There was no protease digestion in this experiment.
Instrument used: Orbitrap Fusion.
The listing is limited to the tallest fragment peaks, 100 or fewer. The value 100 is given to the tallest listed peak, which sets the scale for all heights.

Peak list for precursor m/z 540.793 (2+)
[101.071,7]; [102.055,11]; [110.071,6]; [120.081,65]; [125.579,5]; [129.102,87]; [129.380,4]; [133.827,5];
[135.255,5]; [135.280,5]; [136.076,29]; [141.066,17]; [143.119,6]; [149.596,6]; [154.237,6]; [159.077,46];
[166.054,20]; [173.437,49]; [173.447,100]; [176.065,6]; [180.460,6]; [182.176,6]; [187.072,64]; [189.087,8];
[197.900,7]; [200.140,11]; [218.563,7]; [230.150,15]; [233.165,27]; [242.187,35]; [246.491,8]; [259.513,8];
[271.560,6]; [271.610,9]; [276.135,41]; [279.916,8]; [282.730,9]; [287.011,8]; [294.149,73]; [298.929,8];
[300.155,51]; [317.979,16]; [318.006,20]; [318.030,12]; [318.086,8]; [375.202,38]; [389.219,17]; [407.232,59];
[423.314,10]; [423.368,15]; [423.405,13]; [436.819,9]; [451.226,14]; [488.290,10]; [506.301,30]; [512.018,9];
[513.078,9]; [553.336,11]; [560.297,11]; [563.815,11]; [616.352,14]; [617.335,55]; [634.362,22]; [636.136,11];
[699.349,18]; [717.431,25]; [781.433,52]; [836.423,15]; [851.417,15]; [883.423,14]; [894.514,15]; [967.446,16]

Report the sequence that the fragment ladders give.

Precursor m/z 540.793, charge 2+, neutral mass 1079.571 Da.

For the y series, read from the C-terminus and start from water plus a proton (19.018):
y1 166.054: +147.036 = M(+15.99)
y2 294.149: +128.095 = K
y3 407.232: +113.083 = L/I
y4 506.301: +99.069 = V
y5 634.362: +128.061 = Q
y6 781.433: +147.071 = F
y7 894.514: +113.081 = L/I
From the last y ion up to MH+: 186.06 = a gap that fits W, or A + D, or E + G (order open)

Starting from a proton (1.007), the b series reads from the N-terminus:
b(n) 187.072: +186.065 = a gap that fits W, or A + D, or E + G (order open)
b(n) 300.155: +113.083 = L/I

Result: <186.065>LFQVLKM[+15.9949], incomplete where a mass is shown. Leu and Ile weigh the same, so both are written L.

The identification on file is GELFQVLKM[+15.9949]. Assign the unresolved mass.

The gap of 186.065 is GE, calculated 186.064.
The peptide's calculated mass is 1079.569 Da.

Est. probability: 0.99
Fragment annotation: 294.149 y2; 120.081 immonium F; 187.072 b2; 407.232 y3; 617.335 y5-NH3; 781.433 y6; 300.155 b3; 159.077 a2; 375.202 internal FQV; 506.301 y4; 717.431 y6-CH4SO; 634.362 y5; 166.054 y1; 389.219 y3-H2O; 230.150 y2-CH4SO; 894.514 y7; 102.055 immonium E; 488.290 y4-H2O; 101.071 immonium Q